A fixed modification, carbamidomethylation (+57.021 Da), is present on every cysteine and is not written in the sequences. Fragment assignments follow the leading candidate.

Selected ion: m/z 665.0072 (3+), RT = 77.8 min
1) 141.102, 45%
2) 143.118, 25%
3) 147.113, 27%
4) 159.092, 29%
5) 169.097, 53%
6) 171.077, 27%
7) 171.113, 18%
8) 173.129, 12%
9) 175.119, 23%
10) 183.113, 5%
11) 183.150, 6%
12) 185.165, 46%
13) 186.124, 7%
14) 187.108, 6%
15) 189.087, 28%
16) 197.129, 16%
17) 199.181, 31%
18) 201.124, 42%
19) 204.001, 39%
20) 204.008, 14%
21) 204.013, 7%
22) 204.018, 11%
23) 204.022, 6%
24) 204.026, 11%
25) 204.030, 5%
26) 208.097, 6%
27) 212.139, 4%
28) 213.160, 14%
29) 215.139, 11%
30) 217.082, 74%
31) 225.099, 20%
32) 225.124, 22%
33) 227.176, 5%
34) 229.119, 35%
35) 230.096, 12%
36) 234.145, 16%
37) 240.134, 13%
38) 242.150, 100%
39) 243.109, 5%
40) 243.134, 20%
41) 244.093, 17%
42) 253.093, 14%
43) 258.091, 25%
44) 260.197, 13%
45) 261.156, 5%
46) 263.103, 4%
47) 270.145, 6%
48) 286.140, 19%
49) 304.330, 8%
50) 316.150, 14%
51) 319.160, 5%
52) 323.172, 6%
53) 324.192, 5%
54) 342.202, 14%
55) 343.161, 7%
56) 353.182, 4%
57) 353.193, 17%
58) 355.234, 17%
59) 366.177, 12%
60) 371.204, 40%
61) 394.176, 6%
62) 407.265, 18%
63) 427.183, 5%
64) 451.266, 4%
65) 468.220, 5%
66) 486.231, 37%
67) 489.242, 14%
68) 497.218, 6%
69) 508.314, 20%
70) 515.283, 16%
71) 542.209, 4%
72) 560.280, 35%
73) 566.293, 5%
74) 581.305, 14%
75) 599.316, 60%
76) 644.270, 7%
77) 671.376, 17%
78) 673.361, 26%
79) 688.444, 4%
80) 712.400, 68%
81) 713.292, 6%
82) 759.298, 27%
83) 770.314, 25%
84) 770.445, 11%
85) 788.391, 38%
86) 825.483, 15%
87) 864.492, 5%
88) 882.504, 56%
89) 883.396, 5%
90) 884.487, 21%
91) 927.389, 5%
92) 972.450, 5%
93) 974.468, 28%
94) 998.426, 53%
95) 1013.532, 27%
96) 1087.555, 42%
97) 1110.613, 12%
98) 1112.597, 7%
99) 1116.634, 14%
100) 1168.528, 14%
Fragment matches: 147.11 y1, 234.15 y2, 371.20 y3, 486.23 y4, 599.32 y5, 712.40 y6, 825.48 y7, 882.50 y8, 1110.61 y10, 169.10 b2, 240.13 b3, 497.22 b5, 713.29 b7, 770.31 b8, 883.40 b9, 998.43 b10, 1168.53 b12, 353.19 y3-H2O, 468.22 y4-H2O, 581.31 y5-H2O, 864.49 y8-H2O, 141.10 a2, 212.14 a3, 286.14 int. GID, 342.20 int. IDL, 366.18 int. IDH, 644.27 int. PCSEGI
Sequence: APAPCSEGIDLGIIIDHSK (prob. 0.99)
Modified residues: only the fixed ones
Formula: C86H141N23O29S
Calculated mass: 1991.9986 Da
Intensity explained: 33%
Bond coverage: 15 of 18
Measured neutral mass: 1992.000 Da
Residues the ladder does not order: A1-P2, P4-C5, S6-E7

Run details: Peptides were produced with trypsin as the protease. For these measurements the instrument was Q Exactive.